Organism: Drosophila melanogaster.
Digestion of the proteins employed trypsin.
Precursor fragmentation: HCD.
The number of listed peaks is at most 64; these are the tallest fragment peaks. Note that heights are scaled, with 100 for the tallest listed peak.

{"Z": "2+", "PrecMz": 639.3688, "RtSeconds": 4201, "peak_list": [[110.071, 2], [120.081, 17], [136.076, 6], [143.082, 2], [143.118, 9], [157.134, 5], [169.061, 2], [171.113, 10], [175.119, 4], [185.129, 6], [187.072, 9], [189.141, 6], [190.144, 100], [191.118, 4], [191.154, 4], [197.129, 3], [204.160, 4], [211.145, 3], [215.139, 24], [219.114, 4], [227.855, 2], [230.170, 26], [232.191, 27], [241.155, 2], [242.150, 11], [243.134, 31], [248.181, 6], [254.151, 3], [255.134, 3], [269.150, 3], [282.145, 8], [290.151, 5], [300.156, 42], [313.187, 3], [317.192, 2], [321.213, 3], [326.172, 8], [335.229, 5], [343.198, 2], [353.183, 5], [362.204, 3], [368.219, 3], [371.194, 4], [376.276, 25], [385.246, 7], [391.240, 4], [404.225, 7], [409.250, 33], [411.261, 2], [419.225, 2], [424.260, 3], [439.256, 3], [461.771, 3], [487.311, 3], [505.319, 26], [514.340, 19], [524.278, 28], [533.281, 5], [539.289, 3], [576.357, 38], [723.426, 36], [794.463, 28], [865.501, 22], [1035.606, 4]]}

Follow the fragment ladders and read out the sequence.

The 2+ precursor ion, m/z 639.3688, has neutral mass 1276.723 Da.

Starting from water plus a proton (19.018), the y series reads from the C-terminus:
y1 376.276: +357.258 = K(+229.16)
y2 505.319: +129.043 = E
y3 576.357: +71.038 = A
y4 723.426: +147.069 = F
y5 794.463: +71.037 = A
y6 865.501: +71.038 = A
y8 1035.606: +170.105 = a gap consistent with A + V, or G + L/I
Last y ion to whole peptide (MH+): 242.12 = a gap consistent with E + L/I

b series (read from the N-terminus; start 1.007, a proton):
b2 243.134: +242.127 = a gap consistent with E + L/I
b3 300.156: +57.022 = G

The complement of y 865.501 lies 113.08 from b 300.156: L/I

Together the steps give <gap 242.127>GLAAFAEK[+229.1629], with each open stretch written as its mass. Each L may be isoleucine.

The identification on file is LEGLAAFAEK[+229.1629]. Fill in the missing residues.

The gap of 242.127 is LE, calculated 242.127.
The whole peptide comes to 1276.723 Da, against 1276.723 measured.

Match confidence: secure
Explained peaks: 120.081 (imm F) | 143.082 (internal-AA) | 143.118 (internal-GL-CO) | 157.134 (internal-LA-CO) | 169.061 (internal-EG-H2O) | 171.113 (internal-GL) | 185.129 (internal-LA) | 187.072 (internal-EG) | 191.118 (internal-AF-CO) | 215.139 (a2) | 219.114 (internal-AF) | 230.170 (whole tag) | 242.150 (internal-GLA) | 243.134 (b2) | 282.145 (b3-H2O) | 290.151 (internal-AAF) | 300.156 (b3) | 313.187 (internal-GLAA) | 371.194 (internal-EGLA) | 376.276 (y1) | 487.311 (y2-H2O) | 505.319 (y2) | 576.357 (y3) | 723.426 (y4) | 794.463 (y5) | 865.501 (y6) | 1035.606 (y8)